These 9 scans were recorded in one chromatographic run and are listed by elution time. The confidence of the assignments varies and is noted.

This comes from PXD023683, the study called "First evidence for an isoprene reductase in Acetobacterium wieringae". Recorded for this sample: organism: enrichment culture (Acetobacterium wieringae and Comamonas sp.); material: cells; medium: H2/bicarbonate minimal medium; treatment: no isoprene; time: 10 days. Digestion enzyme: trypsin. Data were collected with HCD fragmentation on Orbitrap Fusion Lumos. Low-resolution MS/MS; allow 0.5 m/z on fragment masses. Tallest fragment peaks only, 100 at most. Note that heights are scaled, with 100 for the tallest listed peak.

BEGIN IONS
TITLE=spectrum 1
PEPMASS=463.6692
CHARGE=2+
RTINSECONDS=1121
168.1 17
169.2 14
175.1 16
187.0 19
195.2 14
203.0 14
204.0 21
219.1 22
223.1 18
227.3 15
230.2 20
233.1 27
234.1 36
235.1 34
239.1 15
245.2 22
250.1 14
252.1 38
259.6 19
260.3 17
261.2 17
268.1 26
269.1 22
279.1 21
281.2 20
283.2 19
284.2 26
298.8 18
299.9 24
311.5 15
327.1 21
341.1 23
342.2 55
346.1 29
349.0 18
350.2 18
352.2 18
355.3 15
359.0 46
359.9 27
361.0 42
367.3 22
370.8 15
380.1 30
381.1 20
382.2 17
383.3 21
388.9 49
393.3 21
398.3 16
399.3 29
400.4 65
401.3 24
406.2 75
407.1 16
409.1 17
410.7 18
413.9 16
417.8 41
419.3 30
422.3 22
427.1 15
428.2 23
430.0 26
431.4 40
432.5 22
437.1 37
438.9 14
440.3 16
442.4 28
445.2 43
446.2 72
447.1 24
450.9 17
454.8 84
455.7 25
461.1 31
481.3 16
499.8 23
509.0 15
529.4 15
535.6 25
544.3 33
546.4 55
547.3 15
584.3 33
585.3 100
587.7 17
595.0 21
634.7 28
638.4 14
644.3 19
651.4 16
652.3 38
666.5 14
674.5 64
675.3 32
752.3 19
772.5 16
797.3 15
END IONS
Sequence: unassigned

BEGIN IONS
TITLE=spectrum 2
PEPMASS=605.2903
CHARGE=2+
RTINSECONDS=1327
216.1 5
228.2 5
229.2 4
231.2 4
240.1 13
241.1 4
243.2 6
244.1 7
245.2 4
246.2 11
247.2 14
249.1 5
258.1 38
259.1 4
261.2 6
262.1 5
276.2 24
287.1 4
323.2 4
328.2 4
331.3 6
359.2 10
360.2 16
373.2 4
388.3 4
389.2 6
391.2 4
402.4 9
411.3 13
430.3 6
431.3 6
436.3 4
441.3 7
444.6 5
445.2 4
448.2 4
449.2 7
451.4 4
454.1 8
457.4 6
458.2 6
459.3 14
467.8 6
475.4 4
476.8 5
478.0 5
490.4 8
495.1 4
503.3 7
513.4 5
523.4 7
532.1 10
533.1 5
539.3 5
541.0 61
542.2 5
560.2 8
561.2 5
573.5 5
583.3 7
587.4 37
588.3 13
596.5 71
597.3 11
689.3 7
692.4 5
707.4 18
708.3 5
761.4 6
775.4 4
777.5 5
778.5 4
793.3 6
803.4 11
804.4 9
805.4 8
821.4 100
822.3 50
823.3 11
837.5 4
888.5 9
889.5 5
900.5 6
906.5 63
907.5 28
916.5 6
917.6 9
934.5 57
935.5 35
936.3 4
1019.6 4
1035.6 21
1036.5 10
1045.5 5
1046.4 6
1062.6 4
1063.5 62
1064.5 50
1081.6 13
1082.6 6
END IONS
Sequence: EYREENIEK - probable
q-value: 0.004
Stretches of unproven order: none
What each peak is: 258.1 is y2-H2O, 276.2 is y2, 389.2 is y3, 411.3 is b6(2+), 449.2 is b3, 503.3 is y4, 541.0 is y8(2+), 560.2 is b4-H2O, 596.5 is precursor-H2O(2+), 689.3 is b5-H2O, 707.4 is b5, 708.3 is b5 iso1, 761.4 is y6, 803.4 is b6-H2O, 821.4 is b6, 822.3 is b6 iso1, 900.5 is y7-NH3, 916.5 is b7-H2O, 917.6 is y7, 934.5 is b7, 935.5 is b7 iso1, 1045.5 is b8-H2O, 1046.4 is b8-NH3, 1062.6 is y8-H2O, 1063.5 is b8, 1064.5 is b8 iso1

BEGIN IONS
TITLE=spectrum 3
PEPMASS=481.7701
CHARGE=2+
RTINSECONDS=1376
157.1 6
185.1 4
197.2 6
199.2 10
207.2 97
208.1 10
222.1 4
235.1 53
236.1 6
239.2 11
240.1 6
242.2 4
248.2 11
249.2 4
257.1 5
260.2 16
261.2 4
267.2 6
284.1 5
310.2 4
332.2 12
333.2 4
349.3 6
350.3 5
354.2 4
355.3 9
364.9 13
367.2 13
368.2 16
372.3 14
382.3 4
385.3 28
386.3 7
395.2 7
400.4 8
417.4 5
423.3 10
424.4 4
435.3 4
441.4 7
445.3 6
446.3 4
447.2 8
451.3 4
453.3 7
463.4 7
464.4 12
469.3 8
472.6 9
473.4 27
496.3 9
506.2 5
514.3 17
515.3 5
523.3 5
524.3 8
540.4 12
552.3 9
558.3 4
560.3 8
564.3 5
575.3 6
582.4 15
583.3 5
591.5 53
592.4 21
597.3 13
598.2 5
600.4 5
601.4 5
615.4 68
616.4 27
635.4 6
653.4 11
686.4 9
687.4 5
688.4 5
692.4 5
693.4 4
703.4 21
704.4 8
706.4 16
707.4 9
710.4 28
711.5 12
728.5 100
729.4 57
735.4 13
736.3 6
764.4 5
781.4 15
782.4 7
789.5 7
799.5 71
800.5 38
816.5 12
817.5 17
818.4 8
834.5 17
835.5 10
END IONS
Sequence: KQDPAYLK - probable
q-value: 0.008
Stretches of unproven order: none
What each peak is: 235.1 is b4(2+), 239.2 is b2-H2O, 242.2 is y2-H2O, 260.2 is y2, 354.2 is b3-H2O, 372.3 is b3, 423.3 is y3, 424.4 is y3 iso1, 451.3 is b4-H2O, 469.3 is b4, 540.4 is b5, 591.5 is y5, 592.4 is y5 iso1, 686.4 is b6-NH3, 687.4 is b6-NH3 iso1, 688.4 is y6-H2O, 703.4 is b6, 704.4 is b6 iso1, 706.4 is y6, 707.4 is y6 iso1, 816.5 is b7, 817.5 is y7-NH3, 818.4 is y7-NH3 iso1, 834.5 is y7, 835.5 is y7 iso1

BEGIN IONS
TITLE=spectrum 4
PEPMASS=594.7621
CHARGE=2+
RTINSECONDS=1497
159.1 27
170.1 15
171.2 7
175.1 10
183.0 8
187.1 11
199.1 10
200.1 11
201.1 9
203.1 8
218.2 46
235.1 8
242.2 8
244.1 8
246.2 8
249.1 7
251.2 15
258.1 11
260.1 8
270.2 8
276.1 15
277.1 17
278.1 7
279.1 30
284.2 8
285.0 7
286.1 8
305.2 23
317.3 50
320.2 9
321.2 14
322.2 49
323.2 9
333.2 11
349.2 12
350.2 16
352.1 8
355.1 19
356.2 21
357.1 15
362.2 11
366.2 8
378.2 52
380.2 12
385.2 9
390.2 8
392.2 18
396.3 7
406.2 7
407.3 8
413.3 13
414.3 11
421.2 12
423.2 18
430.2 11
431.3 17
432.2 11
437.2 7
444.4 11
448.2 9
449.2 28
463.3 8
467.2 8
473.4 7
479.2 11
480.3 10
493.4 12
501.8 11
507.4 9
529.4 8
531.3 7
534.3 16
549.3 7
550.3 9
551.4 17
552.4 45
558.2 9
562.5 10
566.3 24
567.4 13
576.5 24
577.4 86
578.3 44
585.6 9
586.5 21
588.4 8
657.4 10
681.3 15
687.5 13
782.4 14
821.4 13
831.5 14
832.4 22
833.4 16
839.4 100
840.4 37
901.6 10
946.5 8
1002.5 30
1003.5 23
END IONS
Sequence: WYGTDSSASSK - confident
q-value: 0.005
Stretches of unproven order: S9-K11
What each peak is: 321.2 is y3, 322.2 is a2, 350.2 is b2, 392.2 is y4, 407.3 is b3, 479.2 is y5, 549.3 is y6-NH3, 566.3 is y6, 681.3 is y7, 782.4 is y8, 839.4 is y9, 840.4 is y9 iso1, 1002.5 is y10, 1003.5 is y10 iso1

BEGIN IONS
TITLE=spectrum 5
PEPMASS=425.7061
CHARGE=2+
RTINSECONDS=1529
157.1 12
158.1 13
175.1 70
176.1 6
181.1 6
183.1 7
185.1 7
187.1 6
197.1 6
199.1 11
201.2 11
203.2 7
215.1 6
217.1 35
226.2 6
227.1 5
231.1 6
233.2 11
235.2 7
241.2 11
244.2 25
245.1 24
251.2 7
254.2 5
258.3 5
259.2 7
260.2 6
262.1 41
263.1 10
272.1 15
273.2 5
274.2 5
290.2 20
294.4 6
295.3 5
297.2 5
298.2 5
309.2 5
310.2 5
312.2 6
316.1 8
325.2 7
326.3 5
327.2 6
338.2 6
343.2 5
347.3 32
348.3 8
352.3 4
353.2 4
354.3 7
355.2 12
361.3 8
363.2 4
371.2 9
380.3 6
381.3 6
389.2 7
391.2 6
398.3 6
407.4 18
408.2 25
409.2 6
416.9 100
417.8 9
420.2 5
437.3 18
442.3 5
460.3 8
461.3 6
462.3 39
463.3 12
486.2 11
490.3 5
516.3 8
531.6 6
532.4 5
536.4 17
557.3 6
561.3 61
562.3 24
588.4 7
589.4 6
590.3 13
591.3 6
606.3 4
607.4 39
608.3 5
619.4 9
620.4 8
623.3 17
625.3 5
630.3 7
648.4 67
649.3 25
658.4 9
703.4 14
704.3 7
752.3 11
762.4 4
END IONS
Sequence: FNEAVDR - probable
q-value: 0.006
Stretches of unproven order: none
What each peak is: 157.1 is y1-H2O, 175.1 is y1, 244.2 is b2-H2O, 262.1 is b2, 272.1 is y2-H2O, 290.2 is y2, 363.2 is a3, 371.2 is y3-H2O, 389.2 is y3, 391.2 is b3, 416.9 is precursor-H2O(2+), 460.3 is y4, 462.3 is b4, 463.3 is b4 iso1, 561.3 is b5, 562.3 is b5 iso1, 658.4 is b6-H2O, 703.4 is y6, 704.3 is y6 iso1

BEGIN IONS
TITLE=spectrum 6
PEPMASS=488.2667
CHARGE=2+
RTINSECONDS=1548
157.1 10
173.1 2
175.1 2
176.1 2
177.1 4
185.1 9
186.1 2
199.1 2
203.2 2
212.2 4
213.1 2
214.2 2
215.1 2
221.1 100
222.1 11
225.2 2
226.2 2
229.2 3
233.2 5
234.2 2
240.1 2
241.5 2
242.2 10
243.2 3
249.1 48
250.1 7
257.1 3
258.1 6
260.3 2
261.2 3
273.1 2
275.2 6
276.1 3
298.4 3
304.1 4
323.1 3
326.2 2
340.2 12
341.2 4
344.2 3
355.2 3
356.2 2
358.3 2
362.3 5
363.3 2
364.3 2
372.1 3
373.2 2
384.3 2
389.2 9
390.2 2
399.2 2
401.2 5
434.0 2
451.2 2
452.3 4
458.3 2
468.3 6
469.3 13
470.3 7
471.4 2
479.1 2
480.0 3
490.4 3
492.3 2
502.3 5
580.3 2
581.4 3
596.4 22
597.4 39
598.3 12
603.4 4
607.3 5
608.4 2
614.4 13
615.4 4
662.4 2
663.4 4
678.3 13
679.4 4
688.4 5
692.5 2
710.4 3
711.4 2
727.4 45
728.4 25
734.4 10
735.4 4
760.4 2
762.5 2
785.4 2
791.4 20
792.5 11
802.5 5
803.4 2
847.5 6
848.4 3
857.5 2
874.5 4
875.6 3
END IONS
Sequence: TFIQPNQK - probable
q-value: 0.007
Stretches of unproven order: Q7-K8
What each peak is: 221.1 is a2, 249.1 is b2, 257.1 is y2-H2O, 258.1 is y2-NH3, 275.2 is y2, 344.2 is b3-H2O, 362.3 is b3, 363.3 is b3 iso1, 389.2 is y3, 390.2 is y3 iso1, 469.3 is y4-NH3, 490.4 is b4, 596.4 is y5-H2O, 597.4 is y5-NH3, 598.3 is y5-NH3 iso1, 614.4 is y5, 615.4 is y5 iso1, 710.4 is y6-NH3, 727.4 is y6, 728.4 is y6 iso1, 874.5 is y7

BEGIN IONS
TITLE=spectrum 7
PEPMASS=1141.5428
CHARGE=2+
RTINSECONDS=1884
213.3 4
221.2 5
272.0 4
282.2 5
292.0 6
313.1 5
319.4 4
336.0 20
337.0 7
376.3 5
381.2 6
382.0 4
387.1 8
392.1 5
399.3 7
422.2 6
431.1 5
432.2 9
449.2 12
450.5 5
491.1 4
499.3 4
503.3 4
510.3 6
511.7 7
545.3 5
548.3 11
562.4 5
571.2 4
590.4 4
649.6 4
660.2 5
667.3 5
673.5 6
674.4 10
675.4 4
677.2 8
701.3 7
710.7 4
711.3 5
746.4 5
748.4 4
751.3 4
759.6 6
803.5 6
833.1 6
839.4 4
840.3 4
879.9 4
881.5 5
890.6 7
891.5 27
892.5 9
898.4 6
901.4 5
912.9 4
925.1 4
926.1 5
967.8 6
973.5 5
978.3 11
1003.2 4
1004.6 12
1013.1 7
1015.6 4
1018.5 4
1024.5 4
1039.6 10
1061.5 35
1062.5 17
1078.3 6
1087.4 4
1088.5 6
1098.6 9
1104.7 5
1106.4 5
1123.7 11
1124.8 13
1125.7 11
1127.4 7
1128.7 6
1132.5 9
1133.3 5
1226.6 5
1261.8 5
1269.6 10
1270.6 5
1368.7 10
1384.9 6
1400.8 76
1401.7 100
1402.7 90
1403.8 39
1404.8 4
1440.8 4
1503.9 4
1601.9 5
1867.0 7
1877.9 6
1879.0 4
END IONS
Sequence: unassigned

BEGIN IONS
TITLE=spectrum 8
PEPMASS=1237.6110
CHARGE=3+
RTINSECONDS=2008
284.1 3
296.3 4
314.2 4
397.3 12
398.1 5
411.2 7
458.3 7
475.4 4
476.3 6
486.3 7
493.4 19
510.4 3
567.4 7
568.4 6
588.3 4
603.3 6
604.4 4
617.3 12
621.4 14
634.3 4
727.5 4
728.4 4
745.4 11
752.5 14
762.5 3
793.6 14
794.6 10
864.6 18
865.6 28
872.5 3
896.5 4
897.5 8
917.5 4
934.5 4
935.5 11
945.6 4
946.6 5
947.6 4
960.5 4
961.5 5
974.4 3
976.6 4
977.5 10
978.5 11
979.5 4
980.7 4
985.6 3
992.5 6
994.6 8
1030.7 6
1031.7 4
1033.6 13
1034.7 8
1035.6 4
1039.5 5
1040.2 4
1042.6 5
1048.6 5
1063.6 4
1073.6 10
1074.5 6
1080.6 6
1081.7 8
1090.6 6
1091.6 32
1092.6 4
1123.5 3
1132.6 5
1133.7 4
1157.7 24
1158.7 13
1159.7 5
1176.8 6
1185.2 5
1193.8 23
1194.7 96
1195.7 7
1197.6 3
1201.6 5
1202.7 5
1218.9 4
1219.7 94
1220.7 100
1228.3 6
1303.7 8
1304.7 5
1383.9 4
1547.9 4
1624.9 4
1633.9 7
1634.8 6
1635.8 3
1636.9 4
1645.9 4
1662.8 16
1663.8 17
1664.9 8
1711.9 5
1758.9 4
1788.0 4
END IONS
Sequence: no reliable match

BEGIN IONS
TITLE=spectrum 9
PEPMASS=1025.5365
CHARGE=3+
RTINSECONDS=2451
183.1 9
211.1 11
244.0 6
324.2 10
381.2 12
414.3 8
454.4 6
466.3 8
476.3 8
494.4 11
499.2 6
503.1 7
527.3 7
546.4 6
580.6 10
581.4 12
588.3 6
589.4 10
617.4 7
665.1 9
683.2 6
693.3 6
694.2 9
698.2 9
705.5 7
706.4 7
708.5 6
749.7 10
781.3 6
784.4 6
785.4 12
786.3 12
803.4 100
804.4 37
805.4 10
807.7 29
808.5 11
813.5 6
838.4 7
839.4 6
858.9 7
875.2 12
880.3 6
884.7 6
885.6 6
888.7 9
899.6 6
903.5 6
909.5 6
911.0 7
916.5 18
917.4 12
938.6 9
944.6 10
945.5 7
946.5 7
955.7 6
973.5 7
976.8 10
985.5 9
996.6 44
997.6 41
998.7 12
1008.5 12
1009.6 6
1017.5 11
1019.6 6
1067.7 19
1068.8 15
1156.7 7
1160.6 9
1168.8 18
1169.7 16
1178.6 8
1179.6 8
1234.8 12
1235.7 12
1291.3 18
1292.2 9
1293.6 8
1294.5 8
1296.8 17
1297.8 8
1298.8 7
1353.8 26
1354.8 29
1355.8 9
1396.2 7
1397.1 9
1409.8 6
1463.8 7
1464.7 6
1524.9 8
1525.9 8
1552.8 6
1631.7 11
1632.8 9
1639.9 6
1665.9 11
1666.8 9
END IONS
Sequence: LGIPLIGVVDTNHNPAGIDYVIPGNDDSAK - probable
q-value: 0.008
Stretches of unproven order: L1-I3, G7-V8, V9-N14, P15-A16, G17-I18, Y20-V21, P23-K30
What each peak is: 381.2 is b4, 466.3 is a5, 476.3 is b5-H2O, 494.4 is b5, 589.4 is b6-H2O, 785.4 is y8-H2O, 786.3 is y8-NH3, 803.4 is y8, 804.4 is y8 iso1, 916.5 is y9, 917.4 is y9 iso1, 1156.7 is y22(2+), 1160.6 is y11-H2O, 1178.6 is y11, 1234.8 is y24(2+), 1291.3 is y25(2+), 1293.6 is y12, 1294.5 is y12 iso1, 1396.2 is y27(2+), 1463.8 is y14, 1631.7 is y16, 1632.8 is y16 iso1